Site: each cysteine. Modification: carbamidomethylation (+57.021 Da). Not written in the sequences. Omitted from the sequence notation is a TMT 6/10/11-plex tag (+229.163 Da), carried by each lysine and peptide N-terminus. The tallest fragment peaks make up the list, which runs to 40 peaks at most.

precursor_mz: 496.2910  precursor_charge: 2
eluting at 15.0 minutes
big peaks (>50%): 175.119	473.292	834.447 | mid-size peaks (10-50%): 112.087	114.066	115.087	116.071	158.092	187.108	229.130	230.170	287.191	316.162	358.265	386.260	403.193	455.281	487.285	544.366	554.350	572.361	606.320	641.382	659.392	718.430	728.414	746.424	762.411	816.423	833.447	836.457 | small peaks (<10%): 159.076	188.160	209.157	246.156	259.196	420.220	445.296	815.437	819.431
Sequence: GVSVSSAR, probability 99%
Modified residues: only the fixed ones; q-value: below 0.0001; Neutral mass: 990.567 Da
Annotated peaks: imm. R-NH3 at 112.087, y1-NH3 at 158.092, int SA at 159.076, y1 at 175.119, int VS at 187.108, y2-NH3 at 229.130, tag ion at 230.170, y2 at 246.156, a1 at 259.196, b1 at 287.191, y3-NH3 at 316.162, a2 at 358.265, b2 at 386.260, y4-NH3 at 403.193, y4 at 420.220, a3 at 445.296, b3-H2O at 455.281, b3 at 473.292, p-H2O^2+ at 487.285, a4 at 544.366, b4-H2O at 554.350, b4 at 572.361, y6 at 606.320, b5-H2O at 641.382, b5 at 659.392, a6 at 718.430, b6-H2O at 728.414, b6 at 746.424

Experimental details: Species sampled: Homo sapiens. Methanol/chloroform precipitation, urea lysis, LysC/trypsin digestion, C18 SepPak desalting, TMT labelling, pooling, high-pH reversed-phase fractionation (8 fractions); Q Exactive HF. Sample conditions: run type: fraction series; material: cells; fraction: 7. Cleaved with trypsin. Acquired on Q Exactive HF with HCD.